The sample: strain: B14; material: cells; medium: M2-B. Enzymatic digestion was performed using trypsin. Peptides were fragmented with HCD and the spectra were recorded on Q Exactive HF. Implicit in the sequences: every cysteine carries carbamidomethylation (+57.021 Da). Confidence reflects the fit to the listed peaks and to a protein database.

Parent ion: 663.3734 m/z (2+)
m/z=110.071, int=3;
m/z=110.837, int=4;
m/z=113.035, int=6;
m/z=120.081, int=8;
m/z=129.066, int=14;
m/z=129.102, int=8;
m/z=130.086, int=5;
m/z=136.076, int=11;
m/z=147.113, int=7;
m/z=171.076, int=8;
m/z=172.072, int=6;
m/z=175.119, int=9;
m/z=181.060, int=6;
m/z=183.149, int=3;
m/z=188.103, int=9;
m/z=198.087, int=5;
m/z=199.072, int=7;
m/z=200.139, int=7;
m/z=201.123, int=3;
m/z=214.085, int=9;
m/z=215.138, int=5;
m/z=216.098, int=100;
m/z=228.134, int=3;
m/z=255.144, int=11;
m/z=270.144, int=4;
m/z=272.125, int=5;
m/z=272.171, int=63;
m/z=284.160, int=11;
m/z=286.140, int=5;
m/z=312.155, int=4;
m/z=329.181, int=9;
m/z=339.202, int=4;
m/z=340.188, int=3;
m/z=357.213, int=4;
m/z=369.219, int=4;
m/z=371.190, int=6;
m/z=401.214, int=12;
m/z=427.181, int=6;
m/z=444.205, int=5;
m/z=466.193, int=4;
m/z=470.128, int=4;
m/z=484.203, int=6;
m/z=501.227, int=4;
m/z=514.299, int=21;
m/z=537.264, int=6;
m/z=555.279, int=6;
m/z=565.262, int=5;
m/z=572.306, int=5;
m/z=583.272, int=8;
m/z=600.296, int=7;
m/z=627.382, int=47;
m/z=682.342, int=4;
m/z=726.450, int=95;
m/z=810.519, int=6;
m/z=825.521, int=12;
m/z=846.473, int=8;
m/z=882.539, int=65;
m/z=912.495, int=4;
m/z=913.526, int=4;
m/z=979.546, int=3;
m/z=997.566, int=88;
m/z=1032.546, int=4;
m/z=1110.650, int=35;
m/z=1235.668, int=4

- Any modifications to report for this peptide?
  No, none to report.

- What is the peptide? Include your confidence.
    TNIDGVVIIEPR (99%)

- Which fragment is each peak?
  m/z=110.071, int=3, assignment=?;
m/z=110.837, int=4, assignment=?;
m/z=113.035, int=6, assignment=?;
m/z=120.081, int=8, assignment=?;
m/z=129.066, int=14, assignment=?;
m/z=129.102, int=8, assignment=?;
m/z=130.086, int=5, assignment=?;
m/z=136.076, int=11, assignment=?;
m/z=147.113, int=7, assignment=?;
m/z=171.076, int=8, assignment=?;
m/z=172.072, int=6, assignment=?;
m/z=175.119, int=9, assignment=y1;
m/z=181.060, int=6, assignment=?;
m/z=183.149, int=3, assignment=?;
m/z=188.103, int=9, assignment=a2;
m/z=198.087, int=5, assignment=b2-H2O;
m/z=199.072, int=7, assignment=b2-NH3;
m/z=200.139, int=7, assignment=int NI-CO;
m/z=201.123, int=3, assignment=?;
m/z=214.085, int=9, assignment=?;
m/z=215.138, int=5, assignment=?;
m/z=216.098, int=100, assignment=b2;
m/z=228.134, int=3, assignment=int NI;
m/z=255.144, int=11, assignment=y2-NH3;
m/z=270.144, int=4, assignment=?;
m/z=272.125, int=5, assignment=int DGV;
m/z=272.171, int=63, assignment=y2;
m/z=284.160, int=11, assignment=?;
m/z=286.140, int=5, assignment=int IDG;
m/z=312.155, int=4, assignment=b3-NH3;
m/z=329.181, int=9, assignment=b3;
m/z=339.202, int=4, assignment=?;
m/z=340.188, int=3, assignment=int IEP;
m/z=357.213, int=4, assignment=?;
m/z=369.219, int=4, assignment=?;
m/z=371.190, int=6, assignment=int DGVV;
m/z=401.214, int=12, assignment=y3;
m/z=427.181, int=6, assignment=b4-NH3;
m/z=444.205, int=5, assignment=b4;
m/z=466.193, int=4, assignment=?;
m/z=470.128, int=4, assignment=?;
m/z=484.203, int=6, assignment=b5-NH3;
m/z=501.227, int=4, assignment=b5;
m/z=514.299, int=21, assignment=y4;
m/z=537.264, int=6, assignment=?;
m/z=555.279, int=6, assignment=?;
m/z=565.262, int=5, assignment=?;
m/z=572.306, int=5, assignment=a6;
m/z=583.272, int=8, assignment=b6-NH3;
m/z=600.296, int=7, assignment=b6;
m/z=627.382, int=47, assignment=y5;
m/z=682.342, int=4, assignment=b7-NH3;
m/z=726.450, int=95, assignment=y6;
m/z=810.519, int=6, assignment=?;
m/z=825.521, int=12, assignment=y7;
m/z=846.473, int=8, assignment=?;
m/z=882.539, int=65, assignment=y8;
m/z=912.495, int=4, assignment=?;
m/z=913.526, int=4, assignment=?;
m/z=979.546, int=3, assignment=?;
m/z=997.566, int=88, assignment=y9;
m/z=1032.546, int=4, assignment=?;
m/z=1110.650, int=35, assignment=y10;
m/z=1235.668, int=4, assignment=?

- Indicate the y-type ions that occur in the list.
  y1, y2, y3, y4, y5, y6, y7, y8, y9 and y10.

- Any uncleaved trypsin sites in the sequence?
  Missed cleavages: none.